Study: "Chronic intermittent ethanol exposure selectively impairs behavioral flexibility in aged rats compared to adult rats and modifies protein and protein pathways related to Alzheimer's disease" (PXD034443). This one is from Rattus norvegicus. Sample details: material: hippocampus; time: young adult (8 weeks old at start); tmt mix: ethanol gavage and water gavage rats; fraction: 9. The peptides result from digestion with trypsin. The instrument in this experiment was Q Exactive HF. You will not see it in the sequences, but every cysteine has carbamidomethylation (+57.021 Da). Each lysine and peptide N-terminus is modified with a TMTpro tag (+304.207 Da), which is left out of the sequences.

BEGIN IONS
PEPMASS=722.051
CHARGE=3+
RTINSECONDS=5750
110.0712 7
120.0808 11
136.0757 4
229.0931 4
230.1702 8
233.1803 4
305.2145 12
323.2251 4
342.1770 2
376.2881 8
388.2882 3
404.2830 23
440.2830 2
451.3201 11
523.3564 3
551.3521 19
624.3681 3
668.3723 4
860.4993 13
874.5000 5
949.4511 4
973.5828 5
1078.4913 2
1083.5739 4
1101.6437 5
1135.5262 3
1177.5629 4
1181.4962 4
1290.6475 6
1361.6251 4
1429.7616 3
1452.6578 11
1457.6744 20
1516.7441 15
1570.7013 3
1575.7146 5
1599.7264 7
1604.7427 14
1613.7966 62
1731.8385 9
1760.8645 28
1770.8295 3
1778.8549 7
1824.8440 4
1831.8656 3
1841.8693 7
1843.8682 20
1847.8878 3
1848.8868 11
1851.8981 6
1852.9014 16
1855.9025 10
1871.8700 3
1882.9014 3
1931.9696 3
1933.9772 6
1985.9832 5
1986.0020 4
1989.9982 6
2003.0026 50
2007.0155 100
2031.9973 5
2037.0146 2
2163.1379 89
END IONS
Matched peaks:
451.3201: y1
668.3723: y3
1078.4913: y6
1177.5629: y7
1290.6475: y8
1516.7441: y10
1613.7966: y11
1760.8645: y12
404.2830: b1
551.3521: b2
874.5000: b5
376.2881: a1
523.3564: a2
120.0808: imm(F)
305.2145: whole tag
Hits:
- VFPPEIVEQMGCK + a sodium ion in place of a proton (+21.982 Da) (site open), 0.90
Precursor neutral mass: 2163.131 Da